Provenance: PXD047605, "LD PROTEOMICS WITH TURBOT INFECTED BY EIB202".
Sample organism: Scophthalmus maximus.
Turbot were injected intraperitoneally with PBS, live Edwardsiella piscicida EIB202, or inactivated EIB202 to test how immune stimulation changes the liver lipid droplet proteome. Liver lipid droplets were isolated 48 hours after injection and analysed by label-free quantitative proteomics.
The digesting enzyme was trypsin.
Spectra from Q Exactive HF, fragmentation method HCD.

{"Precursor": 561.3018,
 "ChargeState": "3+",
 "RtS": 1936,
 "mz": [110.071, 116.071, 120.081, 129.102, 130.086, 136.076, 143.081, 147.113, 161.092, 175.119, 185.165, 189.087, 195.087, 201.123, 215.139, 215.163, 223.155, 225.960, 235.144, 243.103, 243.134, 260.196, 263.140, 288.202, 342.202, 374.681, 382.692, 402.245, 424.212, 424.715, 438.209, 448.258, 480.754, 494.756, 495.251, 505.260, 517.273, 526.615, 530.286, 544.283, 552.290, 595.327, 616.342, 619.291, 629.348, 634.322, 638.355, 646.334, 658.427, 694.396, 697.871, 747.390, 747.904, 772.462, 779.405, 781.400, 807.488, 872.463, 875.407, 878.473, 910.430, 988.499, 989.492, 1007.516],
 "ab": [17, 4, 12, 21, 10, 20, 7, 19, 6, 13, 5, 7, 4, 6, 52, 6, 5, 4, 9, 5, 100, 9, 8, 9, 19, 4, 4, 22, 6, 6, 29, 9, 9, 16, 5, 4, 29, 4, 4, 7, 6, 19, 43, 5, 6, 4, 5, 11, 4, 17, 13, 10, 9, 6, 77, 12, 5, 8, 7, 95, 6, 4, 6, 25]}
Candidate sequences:
  STVHGHAGQLVFGMLK [99%]
PTMs: none | Chemical formula: C75H120N22O20S | Share of listed intensity explained: 26% | Order not fixed by the main ion series: S1-T2, G5-H6, A7-Q9
Peak identities:
y1	147.113
y2	260.196
y4	448.258
y5	595.327
y6	694.396
y7	807.488
y12(2+)	629.348
y13(2+)	697.871
b2	189.087
b6	619.291
b9	875.407
b9(2+)	438.209
b10	988.499
b10(2+)	494.756
b11(2+)	544.283
b13(2+)	646.334
y1-H2O	129.102
y1-NH3	130.086
a2	161.092
imm H	110.071
imm F	120.081
Probably co-isolated: IEVYVDGGIR [z=2] - y1 175.119, b2 243.134, y2 288.202, b3 342.202, y4 402.245, y5 517.273, y6 616.342, y7 779.405, y8 878.473, y9 1007.516